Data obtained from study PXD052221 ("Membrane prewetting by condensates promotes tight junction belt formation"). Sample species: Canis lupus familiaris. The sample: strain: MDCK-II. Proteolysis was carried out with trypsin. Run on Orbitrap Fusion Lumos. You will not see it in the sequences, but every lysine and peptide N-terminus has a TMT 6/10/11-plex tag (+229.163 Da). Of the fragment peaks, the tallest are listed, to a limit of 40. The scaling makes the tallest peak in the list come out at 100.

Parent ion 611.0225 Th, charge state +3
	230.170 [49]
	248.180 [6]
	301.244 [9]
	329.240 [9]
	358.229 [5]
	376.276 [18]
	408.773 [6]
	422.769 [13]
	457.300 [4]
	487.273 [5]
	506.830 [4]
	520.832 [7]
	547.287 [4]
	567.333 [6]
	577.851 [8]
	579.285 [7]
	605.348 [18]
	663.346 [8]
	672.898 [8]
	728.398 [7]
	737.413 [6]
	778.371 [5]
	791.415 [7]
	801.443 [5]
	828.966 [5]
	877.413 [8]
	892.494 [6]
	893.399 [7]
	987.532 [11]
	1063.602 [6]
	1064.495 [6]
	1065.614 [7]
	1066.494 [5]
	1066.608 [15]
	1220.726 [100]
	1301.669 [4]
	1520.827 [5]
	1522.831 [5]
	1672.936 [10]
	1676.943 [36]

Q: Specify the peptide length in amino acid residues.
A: The peptide has 10 residues.

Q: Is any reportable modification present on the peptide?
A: No reportable modification.

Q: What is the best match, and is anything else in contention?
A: QEKPVNGEDK, firm, 99%

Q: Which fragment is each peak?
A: tag ion (230.170) | y1 (376.276) | prec-NH3+++ (605.348) | b3++ (422.769) | y7 (987.532) | b6++ (577.851) | y8++ (672.898) | b9++ (728.398) | b5++ (520.832) | y5 (791.415) | b2 (487.273) | b1 (358.229)

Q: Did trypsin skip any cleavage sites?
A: There are none.

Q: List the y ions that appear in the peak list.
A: y1, y5, y7 and y8.